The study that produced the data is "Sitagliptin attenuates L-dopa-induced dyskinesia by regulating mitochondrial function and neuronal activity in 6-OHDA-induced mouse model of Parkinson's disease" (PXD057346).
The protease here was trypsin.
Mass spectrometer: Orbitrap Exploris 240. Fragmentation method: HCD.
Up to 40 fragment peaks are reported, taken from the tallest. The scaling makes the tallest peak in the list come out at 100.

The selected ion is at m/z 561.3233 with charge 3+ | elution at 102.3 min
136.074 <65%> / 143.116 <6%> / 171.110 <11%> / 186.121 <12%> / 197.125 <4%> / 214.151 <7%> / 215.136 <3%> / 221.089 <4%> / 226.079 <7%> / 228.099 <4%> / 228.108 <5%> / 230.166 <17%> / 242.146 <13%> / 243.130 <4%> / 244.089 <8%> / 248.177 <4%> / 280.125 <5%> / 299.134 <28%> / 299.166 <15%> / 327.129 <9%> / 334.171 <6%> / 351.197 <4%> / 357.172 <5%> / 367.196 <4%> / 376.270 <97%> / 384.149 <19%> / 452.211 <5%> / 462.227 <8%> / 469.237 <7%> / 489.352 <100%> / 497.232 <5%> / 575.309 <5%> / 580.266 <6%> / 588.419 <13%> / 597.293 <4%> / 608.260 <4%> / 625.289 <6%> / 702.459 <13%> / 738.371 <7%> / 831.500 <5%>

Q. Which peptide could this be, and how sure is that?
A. YYGLQILENVIK(+229.16) 0.99

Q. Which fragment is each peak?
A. 376.270 (y(1)) | 489.352 (y(2)) | 588.419 (y(3)) | 702.459 (y(4)) | 831.500 (y(5)) | 327.129 (b(2)) | 384.149 (b(3)) | 497.232 (b(4)) | 625.289 (b(5)) | 738.371 (b(6)) | 608.260 (b(5)-17) | 299.134 (a(2)) | 469.237 (a(4)) | 597.293 (a(5)) | 143.116 (int GL-28) | 171.110 (int GL) | 214.151 (int LQ-28) | 215.136 (int LE-28) | 221.089 (int YG) | 226.079 (int EN-18) | 242.146 (int LQ) | 243.130 (int LE) | 244.089 (int EN) | 299.166 (int GLQ) | 334.171 (int YGL) | 357.172 (int LEN) | 462.227 (int YGLQ) | 136.074 (imm. Y) | 230.166 (cleaved tag)

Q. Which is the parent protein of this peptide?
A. Exportin-1 (Xpo1, Q6P5F9), residues 77 to 88.

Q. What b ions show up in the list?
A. b2, b3, b4, b5 and b6.

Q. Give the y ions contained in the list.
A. y1, y2, y3, y4 and y5.